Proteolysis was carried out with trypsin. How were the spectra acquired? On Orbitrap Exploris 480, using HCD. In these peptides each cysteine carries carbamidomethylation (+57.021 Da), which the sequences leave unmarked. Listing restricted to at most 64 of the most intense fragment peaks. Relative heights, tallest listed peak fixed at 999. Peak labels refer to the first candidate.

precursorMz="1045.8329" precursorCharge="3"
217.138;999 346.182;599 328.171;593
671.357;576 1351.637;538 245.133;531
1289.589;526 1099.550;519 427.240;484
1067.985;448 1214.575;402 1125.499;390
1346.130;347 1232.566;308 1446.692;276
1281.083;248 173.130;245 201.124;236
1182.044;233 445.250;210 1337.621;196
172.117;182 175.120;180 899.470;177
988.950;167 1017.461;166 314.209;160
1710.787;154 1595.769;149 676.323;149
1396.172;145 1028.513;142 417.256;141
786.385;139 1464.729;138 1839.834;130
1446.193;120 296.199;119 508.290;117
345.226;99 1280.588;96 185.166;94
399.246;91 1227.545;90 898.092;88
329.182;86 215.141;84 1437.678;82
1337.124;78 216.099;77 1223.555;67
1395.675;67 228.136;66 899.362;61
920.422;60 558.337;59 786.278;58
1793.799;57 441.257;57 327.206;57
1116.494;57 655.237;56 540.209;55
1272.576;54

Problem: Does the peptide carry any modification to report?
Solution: The answer is no.

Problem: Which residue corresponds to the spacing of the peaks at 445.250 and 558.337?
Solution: With a residue mass of 113.084, leucine or isoleucine (L/I) matches the gap of 113.087.

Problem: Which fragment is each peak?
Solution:
- y1 +R, 175.120
- y3 +GL, 345.226
- y4 +Y, 508.290
- y5 +Y, 671.357
- y6 +D, 786.385
- y7 +L, 899.470
- y8 +E, 1028.513
- y9 +A, 1099.550
- y10 +D, 1214.575
- y11 +H, 1351.637
- y11(2+), 676.323
- y12 +I, 1464.729
- y13 +M, 1595.769
- y14 +D, 1710.787
- y15 +E, 1839.834
- y15(2+), 920.422
- y16(2+) +H, 988.950
- y17(2+) +G, 1017.461
- y18(2+) +T, 1067.985
- y19(2+) +D, 1125.499
- y20(2+) +I, 1182.044
- y21(2+) +T, 1232.566
- y22(2+) +N, 1289.589
- y23(2+) +L, 1346.130
- y24(2+) +V, 1395.675
- y25(2+) +T, 1446.193
- b2 +MI, 245.133
- b3 +T, 346.182
- b4 +V, 445.250
- b5 +L, 558.337
- y19-18(2+), 1116.494
- y21-18(2+), 1223.555
- y22-18(2+), 1280.588
- y22-17(2+), 1281.083
- y23-18(2+), 1337.124
- y23-17(2+), 1337.621
- y25-17(2+), 1437.678
- b3-18, 328.171
- b4-18, 427.240
- a2, 217.138
- a4, 417.256
- int TV-28, 173.130
- int TV, 201.124
- int IT, 215.141
- int NT, 216.099
- int LN, 228.136
- int ITV-18, 296.199
- int ITV, 314.209
- int VLN, 327.206
- int LNT, 329.182
- y24(2+) iso1, 1396.172
- y25(2+) iso1, 1446.692

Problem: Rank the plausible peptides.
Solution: MITVLNTIDTGHEDMIHDAELDYYGLR 99%

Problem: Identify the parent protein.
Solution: Protein SEC13 homolog (LOC113505023, A0A7E5WRE9), residues 1 to 27.

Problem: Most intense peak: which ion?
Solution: At m/z 217.138 the ion is a2, which denotes the first 2 residues (MI), charge 1+, minus CO.